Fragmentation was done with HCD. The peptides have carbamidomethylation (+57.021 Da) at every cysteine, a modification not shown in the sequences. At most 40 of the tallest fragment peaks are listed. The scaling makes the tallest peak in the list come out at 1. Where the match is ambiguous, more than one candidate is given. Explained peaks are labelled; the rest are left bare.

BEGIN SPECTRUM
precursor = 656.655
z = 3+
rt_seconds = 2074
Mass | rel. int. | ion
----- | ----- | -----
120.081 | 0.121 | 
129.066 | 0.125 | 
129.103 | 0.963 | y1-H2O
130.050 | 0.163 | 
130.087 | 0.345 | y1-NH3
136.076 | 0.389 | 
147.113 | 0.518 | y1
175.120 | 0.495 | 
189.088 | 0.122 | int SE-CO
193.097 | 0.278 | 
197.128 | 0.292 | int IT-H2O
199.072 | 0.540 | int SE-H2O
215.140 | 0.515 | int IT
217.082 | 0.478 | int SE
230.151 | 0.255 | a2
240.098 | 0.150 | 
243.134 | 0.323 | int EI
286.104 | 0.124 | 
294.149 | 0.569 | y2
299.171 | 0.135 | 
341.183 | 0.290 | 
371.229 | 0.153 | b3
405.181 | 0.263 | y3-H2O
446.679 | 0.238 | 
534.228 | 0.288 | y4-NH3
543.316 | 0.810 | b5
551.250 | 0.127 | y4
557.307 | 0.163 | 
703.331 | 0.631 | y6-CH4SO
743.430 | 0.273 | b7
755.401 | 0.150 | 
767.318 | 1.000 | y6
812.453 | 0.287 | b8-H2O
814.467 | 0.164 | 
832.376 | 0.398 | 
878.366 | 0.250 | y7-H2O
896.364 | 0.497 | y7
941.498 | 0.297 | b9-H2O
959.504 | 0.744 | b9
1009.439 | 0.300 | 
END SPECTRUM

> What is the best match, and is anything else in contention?
- KEITALSSEIESEQEM[Oxidation]K	firm, 99%

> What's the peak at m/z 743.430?
m/z 743.430 is assigned as b7, that is, the first 7 residues (KEITALS), charge 1+.

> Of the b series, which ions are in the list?
b3, b5, b7 and b9.